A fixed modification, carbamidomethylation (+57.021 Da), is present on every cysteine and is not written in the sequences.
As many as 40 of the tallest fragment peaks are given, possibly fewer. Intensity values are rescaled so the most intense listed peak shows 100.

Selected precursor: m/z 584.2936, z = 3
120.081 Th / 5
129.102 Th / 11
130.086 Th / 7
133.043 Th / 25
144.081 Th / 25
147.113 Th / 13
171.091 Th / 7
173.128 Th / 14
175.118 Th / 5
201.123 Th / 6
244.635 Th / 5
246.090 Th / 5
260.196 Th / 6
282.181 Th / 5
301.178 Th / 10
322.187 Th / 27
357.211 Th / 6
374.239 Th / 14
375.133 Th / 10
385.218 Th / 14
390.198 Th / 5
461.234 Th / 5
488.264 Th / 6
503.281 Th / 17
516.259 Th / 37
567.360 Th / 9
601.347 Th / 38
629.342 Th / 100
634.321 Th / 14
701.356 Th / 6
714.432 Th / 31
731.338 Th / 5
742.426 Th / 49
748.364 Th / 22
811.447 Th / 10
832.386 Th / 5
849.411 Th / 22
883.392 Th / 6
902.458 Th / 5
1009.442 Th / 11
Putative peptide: LRDMLLCTNMENLK 0.99
PTMs: only the fixed ones
Calculated mass: 1749.8576 Da
Backbone bonds with an ion: 11 of 13
Protein match: Septin-14 (SEPTIN14, Q6ZU15)
Residues: 284-297
Labelled peaks: 129.102 [y1-H2O], 130.086 [y1-NH3], 133.043 [imm C(cam)], 147.113 [y1], 246.090 [internal NM], 260.196 [y2], 357.211 [y3-NH3], 374.239 [y3], 375.133 [internal NME], 385.218 [b3], 488.264 [a4], 503.281 [y4], 516.259 [b4], 601.347 [a5], 629.342 [b5], 634.321 [y5], 714.432 [a6], 731.338 [y6-NH3], 742.426 [b6], 748.364 [y6], 832.386 [y7-NH3], 849.411 [y7], 902.458 [b7], 1009.442 [y8]

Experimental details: Source organism: Homo sapiens. Sample details: clinical group: histologically normal; time: adult; material: testis; extract: basic reversed-phase peptide fractionation; method: basic reversed-phase fractionation, LTQ Orbitrap Elite; fraction: 22. Proteins were cut into peptides with trypsin. Method used for fragmentation: HCD.